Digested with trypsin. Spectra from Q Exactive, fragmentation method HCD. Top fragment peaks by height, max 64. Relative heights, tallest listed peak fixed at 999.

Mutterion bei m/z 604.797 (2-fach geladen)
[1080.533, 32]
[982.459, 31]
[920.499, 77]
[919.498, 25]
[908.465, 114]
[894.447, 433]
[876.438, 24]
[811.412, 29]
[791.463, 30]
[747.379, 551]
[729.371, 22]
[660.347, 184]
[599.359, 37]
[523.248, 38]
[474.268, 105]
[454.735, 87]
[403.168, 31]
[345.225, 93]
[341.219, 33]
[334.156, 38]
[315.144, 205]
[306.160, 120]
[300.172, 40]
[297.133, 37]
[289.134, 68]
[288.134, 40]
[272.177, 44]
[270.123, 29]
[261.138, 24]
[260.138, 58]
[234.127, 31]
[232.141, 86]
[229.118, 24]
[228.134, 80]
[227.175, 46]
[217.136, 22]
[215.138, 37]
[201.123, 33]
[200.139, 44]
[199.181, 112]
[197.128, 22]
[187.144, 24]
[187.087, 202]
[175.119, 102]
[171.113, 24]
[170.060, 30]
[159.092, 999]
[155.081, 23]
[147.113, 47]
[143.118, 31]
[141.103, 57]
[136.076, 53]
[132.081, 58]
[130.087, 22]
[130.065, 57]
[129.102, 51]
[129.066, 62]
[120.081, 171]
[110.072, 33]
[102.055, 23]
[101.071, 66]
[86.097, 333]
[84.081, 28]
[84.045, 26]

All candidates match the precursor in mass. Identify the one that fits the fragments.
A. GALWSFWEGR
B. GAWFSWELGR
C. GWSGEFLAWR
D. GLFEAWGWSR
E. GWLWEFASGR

Choose B, GAWFSWELGR. Matched b and y ions by option: 4 for A, 10 for B, 1 for C, 2 for D and 2 for E.

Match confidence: firm, 99%
Peak annotations:
mz,ion
84.045,immonium E-H2O
86.097,immonium L/I
101.071,a2+
102.055,immonium E
120.081,immonium F
129.066,b2+
143.118,LG-CO internal
159.092,immonium W
171.113,LG internal
175.119,y1+
232.141,y2+
297.133,b3-H2O+
306.160,WF-CO internal
315.144,b3+
334.156,WF internal
345.225,y3+
474.268,y4+
660.347,y5+
729.371,y6-H2O+
747.379,y6+
876.438,y7-H2O+
894.447,y7+
1080.533,y8+